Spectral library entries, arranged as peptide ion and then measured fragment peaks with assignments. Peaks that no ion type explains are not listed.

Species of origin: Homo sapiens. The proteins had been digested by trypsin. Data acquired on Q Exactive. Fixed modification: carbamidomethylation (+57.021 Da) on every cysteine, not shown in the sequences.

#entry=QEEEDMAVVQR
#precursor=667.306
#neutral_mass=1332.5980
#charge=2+
Ion m/z,Int.,ion
1076.5066,1.00,y9
1059.4742,0.83,y9-NH3
818.4163,0.64,y7
572.3509,0.53,y5
402.2439,0.47,y3
703.3912,0.44,y6
501.3142,0.38,y4
175.1187,0.36,y1
947.4504,0.35,y8
241.0801,0.33,b2-NH3
240.0973,0.24,b2-H2O
303.1765,0.19,y2
614.1923,0.18,b5-NH3
Chance of being right: 0.99

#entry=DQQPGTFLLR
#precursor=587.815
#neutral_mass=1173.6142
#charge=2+
Ion m/z,Int.,ion
803.4762,1.00,y7
244.0920,0.18,b2
931.5364,0.15,y8
175.1185,0.08,y1
914.5126,0.08,y8-NH3
913.5177,0.06,y8-H2O
227.0654,0.05,b2-NH3
372.1518,0.04,b3
548.3558,0.04,y4
401.2860,0.03,y3
226.0818,0.03,b2-H2O
288.2013,0.03,y2
706.4292,0.03,y6
355.1221,0.03,b3-NH3
786.4523,0.03,y7-NH3
Chance of being right: 0.99

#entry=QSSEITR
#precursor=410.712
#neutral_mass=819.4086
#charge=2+
Ion m/z,Int.,ion
605.3239,1.00,y5
389.2494,0.89,y3
276.1659,0.62,y2
692.3557,0.45,y6
518.2924,0.37,y4
175.1185,0.34,y1
500.2838,0.22,y4-H2O
199.0710,0.19,b2-NH3
198.0869,0.16,b2-H2O
217.0813,0.16,internal SE
259.1388,0.09,y2-NH3
587.3146,0.08,y5-H2O
189.0867,0.07,internal SE-CO
414.1607,0.07,b4-H2O
674.3427,0.07,y6-H2O
415.1455,0.06,b4-NH3
158.0919,0.05,y1-NH3
527.2461,0.05,b5-H2O
188.1028,0.04,a2
216.0970,0.04,b2
286.1010,0.04,b3-NH3
Chance of being right: 0.99